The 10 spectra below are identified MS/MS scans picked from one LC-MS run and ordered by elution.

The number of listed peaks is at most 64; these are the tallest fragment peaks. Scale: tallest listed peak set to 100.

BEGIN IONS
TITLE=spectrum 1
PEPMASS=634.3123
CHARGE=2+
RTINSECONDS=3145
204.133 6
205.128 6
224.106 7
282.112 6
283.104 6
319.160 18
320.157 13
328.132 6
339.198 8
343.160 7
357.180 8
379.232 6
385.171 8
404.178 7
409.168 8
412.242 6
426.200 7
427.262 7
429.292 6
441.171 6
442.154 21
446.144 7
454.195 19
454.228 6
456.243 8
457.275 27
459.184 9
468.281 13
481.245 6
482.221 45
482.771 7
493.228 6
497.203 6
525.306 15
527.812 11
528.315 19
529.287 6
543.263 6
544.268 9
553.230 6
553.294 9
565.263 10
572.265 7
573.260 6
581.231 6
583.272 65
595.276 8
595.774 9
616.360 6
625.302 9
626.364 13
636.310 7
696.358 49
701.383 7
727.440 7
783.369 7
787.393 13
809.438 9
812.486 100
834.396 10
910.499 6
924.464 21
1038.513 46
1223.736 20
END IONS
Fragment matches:
583.272 → y5
696.358 → y6
1038.513 → y9
482.221 → y4
924.464 → y8
442.154 → b4-NH3
319.160 → y3
565.263 → y5-H2O
459.184 → b4
625.302 → prec-H2O++
809.438 → y7
544.268 → a5
456.243 → int NDIL
343.160 → int NDI
572.265 → b5
441.171 → b4-H2O
493.228 → int LTYD
204.133 → y2
454.228 → y8-NH3++
Assignment: TQNDILTYDGK, secure
Monoisotopic mass: 1266.6092 Da | Error: +0.7 ppm | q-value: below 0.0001 | Organism: Schizosaccharomyces pombe

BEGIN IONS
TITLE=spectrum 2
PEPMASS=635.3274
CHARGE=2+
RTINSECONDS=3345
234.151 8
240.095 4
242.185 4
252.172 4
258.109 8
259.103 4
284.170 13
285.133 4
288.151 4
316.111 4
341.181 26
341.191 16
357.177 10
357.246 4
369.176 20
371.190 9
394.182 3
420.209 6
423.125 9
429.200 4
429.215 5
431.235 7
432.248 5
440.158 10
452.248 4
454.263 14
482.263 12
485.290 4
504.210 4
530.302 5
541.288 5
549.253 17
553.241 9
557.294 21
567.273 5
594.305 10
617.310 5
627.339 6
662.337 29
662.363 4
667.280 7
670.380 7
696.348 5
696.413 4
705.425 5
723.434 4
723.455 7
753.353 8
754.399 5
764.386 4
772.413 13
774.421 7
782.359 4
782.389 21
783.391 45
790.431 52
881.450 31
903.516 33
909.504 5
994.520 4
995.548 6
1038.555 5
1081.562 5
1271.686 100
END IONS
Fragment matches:
881.450 → y7
557.294 → b6-H2O
782.389 → y6
284.170 → y2
594.305 → y4
371.190 → b4-H2O
258.109 → b3-H2O
431.235 → y3
1081.562 → y9
541.288 → y9++
764.386 → y6-H2O
994.520 → y8
Assignment: TSSLVSTYFHK, secure
Monoisotopic mass: 1268.6401 Da | Error: +0.1 ppm | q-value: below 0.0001 | Organism: Schizosaccharomyces pombe

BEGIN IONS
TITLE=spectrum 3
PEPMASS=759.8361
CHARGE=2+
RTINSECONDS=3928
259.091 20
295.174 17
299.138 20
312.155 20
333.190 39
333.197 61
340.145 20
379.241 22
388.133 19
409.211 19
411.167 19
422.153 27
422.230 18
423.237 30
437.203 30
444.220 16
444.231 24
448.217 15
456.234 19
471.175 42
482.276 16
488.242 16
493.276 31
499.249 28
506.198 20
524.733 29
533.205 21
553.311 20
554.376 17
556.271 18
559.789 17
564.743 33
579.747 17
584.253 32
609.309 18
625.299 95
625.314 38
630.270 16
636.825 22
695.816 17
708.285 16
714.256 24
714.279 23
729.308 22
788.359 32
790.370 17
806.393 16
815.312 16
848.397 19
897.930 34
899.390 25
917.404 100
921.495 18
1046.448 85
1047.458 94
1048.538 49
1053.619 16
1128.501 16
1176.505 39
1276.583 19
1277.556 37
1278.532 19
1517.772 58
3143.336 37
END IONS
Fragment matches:
917.404 → y6
625.299 → y4
1047.458 → y7 isotope
1046.448 → y7
333.190 → y2
788.359 → y5
584.253 → b5-H2O
422.153 → int EEY
899.390 → y6-H2O
388.133 → int EEE
444.220 → y3-H2O
Assignment: ELTEEEYYEWK, secure
Monoisotopic mass: 1517.6562 Da | Error: +0.9 ppm | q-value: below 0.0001 | Organism: Schizosaccharomyces pombe

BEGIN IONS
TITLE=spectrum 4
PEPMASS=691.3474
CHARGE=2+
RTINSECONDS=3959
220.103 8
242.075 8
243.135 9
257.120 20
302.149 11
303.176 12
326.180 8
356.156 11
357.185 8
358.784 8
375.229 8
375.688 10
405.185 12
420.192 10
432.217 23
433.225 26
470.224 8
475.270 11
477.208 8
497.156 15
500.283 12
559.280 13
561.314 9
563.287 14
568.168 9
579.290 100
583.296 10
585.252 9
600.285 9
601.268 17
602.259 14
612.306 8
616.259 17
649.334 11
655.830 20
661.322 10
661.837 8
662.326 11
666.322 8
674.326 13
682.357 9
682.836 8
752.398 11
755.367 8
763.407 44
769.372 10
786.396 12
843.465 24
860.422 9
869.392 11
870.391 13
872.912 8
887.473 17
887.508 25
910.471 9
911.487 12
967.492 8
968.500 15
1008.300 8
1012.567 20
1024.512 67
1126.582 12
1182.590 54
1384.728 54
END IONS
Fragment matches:
579.290 → y6
1024.512 → y11
1182.590 → y13
763.407 → y8
432.217 → y5
655.830 → y14++
257.120 → b3
601.268 → b7-H2O
602.259 → b7-NH3
563.287 → y12++
583.296 → y13-NH3++
910.471 → y9
357.185 → y4-H2O
682.836 → prec-NH3++
967.492 → y10
Assignment: AQGTGGFALFGGGNK, secure
Monoisotopic mass: 1380.6786 Da | Error: +1.2 ppm | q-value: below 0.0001 | Organism: Schizosaccharomyces pombe

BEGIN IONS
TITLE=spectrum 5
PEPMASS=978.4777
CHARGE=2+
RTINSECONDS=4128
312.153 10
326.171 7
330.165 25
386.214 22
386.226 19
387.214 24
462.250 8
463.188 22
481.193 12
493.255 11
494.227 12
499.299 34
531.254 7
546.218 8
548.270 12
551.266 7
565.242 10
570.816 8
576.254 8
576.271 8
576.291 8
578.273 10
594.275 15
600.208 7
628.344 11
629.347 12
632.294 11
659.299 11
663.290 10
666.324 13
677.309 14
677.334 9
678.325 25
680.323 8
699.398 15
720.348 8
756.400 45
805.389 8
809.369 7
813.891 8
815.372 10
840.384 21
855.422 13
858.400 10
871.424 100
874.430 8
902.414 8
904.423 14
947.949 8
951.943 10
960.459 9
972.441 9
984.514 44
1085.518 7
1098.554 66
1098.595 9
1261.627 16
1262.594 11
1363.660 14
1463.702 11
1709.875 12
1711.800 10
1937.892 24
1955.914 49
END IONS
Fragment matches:
871.424 → y8
1098.554 → y10
756.400 → y7
984.514 → y9
499.299 → y4
330.165 → b3
386.214 → y3
840.384 → b7-H2O
1261.627 → y11
594.275 → b5
677.309 → b6-H2O
855.422 → y15-H2O++
481.193 → int DTYT
628.344 → y5
1463.702 → y13
312.153 → b3-H2O
858.400 → b7
972.441 → b8
805.389 → y14-NH3++
576.271 → b5-H2O
813.891 → y14++
1085.518 → b9
Assignment: IDTYTTYNIDGAELPNR, secure
Monoisotopic mass: 1954.9272 Da | Error: +7.0 ppm | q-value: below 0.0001 | Organism: Schizosaccharomyces pombe

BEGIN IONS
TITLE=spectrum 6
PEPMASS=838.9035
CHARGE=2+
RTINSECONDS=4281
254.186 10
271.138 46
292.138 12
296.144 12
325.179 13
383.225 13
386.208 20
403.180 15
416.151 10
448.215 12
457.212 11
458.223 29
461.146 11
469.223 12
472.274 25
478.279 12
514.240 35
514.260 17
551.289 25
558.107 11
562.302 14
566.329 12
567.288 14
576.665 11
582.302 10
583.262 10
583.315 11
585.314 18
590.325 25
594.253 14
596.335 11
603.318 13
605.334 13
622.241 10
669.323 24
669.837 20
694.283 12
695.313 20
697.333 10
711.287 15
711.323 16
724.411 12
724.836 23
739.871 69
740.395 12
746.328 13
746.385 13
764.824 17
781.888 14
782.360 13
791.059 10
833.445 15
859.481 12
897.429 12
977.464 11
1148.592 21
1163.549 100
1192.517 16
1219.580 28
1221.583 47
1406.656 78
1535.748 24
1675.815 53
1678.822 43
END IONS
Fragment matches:
1163.549 → y9
1406.656 → y11
271.138 → b3
514.240 → b5
551.289 → y4
386.208 → y3-H2O
695.313 → y11-NH3++
711.323 → y5
781.888 → y13++
694.283 → y5-NH3
457.212 → b4
Assignment: NGVWGPNLQC[Carbamidomethyl]FQEK, probable
Monoisotopic mass: 1675.7777 Da | Error: +8.8 ppm | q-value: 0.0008 | Organism: Schizosaccharomyces pombe

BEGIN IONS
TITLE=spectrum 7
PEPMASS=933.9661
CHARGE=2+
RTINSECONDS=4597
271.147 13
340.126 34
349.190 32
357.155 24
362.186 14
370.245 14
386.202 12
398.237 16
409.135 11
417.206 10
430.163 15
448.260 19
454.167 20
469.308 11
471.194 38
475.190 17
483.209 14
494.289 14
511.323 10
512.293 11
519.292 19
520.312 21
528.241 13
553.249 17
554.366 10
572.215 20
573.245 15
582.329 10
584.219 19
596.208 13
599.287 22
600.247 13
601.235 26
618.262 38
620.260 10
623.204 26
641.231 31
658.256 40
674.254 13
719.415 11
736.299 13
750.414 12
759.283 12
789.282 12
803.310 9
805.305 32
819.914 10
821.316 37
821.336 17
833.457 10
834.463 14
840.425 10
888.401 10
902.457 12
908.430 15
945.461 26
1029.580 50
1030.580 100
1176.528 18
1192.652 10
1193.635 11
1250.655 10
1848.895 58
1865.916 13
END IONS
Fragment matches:
1029.580 → y10
658.256 → b6-NH3
618.262 → b5
471.194 → b4
821.316 → b7-NH3
340.126 → b3-NH3
349.190 → y3
601.235 → b5-NH3
357.155 → b3
454.167 → b4-NH3
448.260 → y4
519.292 → y5
600.247 → b5-H2O
386.202 → int NSIA
719.415 → y7
1192.652 → y11
833.457 → y8
819.914 → y15++
582.329 → int PVNSIA
Assignment: NNQNFGYPVNSIAVMAK, secure
Monoisotopic mass: 1865.9094 Da | Error: +4.4 ppm | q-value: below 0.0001 | Organism: Schizosaccharomyces pombe

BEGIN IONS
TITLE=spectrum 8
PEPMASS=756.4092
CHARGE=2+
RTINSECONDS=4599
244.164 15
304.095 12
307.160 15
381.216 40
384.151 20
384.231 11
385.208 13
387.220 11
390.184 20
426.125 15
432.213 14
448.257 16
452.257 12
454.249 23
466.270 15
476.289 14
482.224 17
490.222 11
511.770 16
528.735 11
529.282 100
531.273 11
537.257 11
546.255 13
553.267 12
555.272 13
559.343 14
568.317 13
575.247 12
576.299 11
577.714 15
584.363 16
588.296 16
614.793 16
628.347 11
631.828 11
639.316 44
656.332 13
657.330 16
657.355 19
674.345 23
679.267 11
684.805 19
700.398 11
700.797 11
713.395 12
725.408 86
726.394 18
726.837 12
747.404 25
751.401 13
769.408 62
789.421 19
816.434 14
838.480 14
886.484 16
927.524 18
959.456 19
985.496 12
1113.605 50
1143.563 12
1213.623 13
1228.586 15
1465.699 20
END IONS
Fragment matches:
529.282 → y5
725.408 → y7
769.408 → b8-H2O
1113.605 → y11
381.216 → b4-H2O
747.404 → prec-H2O++
454.249 → y9-H2O++
674.345 → b7
244.164 → y2
838.480 → y8
656.332 → b7-H2O
385.208 → int SSLP
628.347 → y6
Assignment: SPTLTSSLPVPGMPK, probable
Monoisotopic mass: 1510.8065 Da | Error: -1.8 ppm | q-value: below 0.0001 | Organism: Schizosaccharomyces pombe

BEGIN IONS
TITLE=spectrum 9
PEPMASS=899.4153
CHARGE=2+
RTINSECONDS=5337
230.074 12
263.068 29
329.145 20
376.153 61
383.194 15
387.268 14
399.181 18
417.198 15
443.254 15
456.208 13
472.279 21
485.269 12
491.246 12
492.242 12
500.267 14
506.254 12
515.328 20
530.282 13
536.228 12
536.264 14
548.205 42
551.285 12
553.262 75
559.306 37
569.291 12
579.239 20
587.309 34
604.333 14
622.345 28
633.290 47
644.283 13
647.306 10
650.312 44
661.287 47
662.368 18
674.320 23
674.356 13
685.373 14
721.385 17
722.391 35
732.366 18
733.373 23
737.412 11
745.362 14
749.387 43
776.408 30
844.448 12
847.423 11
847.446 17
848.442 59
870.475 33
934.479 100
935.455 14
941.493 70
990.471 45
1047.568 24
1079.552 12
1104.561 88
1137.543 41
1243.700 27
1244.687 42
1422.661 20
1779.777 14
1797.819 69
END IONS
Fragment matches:
1797.819 → prec
376.153 → b3
661.287 → b6
633.290 → a6
990.471 → y8
548.205 → b5
1137.543 → y9
587.309 → y5-NH3
263.068 → b2
674.320 → y11-H2O++
733.373 → y6
1422.661 → y12
604.333 → y5
491.246 → y4
Assignment: M[Oxidation]DLGDIFEQELQDTK, secure
Monoisotopic mass: 1796.8138 Da | Error: +1.2 ppm | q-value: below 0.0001 | Organism: Schizosaccharomyces pombe

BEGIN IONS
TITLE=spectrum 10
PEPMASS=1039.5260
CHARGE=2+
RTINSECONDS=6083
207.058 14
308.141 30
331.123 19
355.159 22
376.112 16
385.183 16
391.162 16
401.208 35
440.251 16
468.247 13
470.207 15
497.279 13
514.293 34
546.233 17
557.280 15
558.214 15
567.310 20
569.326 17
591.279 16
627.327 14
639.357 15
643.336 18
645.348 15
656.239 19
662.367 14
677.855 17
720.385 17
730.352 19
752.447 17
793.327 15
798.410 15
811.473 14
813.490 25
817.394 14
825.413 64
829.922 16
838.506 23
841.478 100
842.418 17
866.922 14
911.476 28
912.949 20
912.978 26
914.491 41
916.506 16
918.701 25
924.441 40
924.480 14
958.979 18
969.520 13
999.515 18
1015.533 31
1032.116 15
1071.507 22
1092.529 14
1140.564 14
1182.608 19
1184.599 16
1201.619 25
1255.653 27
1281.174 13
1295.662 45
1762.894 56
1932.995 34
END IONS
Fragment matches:
914.491 → y8
401.208 → b4
514.293 → b5
1015.533 → y9
1201.619 → y10
643.336 → b6
1184.599 → y10-NH3
Assignment: ATIDIESFWTPVDVVEEK, probable
Monoisotopic mass: 2077.0256 Da | Error: +5.7 ppm | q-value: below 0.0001 | Organism: Schizosaccharomyces pombe

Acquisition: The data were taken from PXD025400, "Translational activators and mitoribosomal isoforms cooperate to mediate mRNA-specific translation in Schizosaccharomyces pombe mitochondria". The sample originates from Schizosaccharomyces pombe 927. Recorded for this sample: material: mitochondria; extract: anti-cMyc immunoprecipitate. The digestion used trypsin. Instrument of acquisition: timsTOF Pro.